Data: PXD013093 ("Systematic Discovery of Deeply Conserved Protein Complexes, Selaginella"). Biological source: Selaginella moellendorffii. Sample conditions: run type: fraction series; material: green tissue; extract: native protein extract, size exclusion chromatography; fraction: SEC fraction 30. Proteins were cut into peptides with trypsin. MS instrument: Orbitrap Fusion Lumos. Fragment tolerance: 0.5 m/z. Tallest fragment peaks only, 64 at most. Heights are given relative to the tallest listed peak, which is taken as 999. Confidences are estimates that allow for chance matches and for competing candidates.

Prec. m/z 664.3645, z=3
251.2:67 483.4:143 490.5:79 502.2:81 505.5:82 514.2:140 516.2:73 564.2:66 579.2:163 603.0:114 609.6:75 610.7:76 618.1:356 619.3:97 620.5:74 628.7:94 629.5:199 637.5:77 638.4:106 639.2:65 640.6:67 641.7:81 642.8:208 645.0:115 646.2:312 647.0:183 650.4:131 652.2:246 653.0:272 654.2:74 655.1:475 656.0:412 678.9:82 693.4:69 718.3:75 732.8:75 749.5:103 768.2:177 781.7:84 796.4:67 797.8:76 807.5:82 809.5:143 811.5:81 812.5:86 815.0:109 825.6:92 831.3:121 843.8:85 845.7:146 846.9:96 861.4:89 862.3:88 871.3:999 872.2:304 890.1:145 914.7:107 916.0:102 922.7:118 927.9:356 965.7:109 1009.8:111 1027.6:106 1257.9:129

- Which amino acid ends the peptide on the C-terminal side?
  Lysine (K)

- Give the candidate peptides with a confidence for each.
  {"HILLEKPLSLNNEDLDK": 0.99}

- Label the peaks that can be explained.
  * 871.3 = y15²⁺
* 927.9 = y16²⁺
* 629.5 = y11²⁺
* 831.3 = b7
* 490.5 = y4
* 693.4 = y12²⁺
* 251.2 = b2

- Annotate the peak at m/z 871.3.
  The ion y15²⁺ accounts for m/z 871.3: the last 15 residues (LLEKPLSLNNEDLDK), charge 2+.

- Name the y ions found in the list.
  y4, y11, y12, y15 and y16.

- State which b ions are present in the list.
  b2 and b7.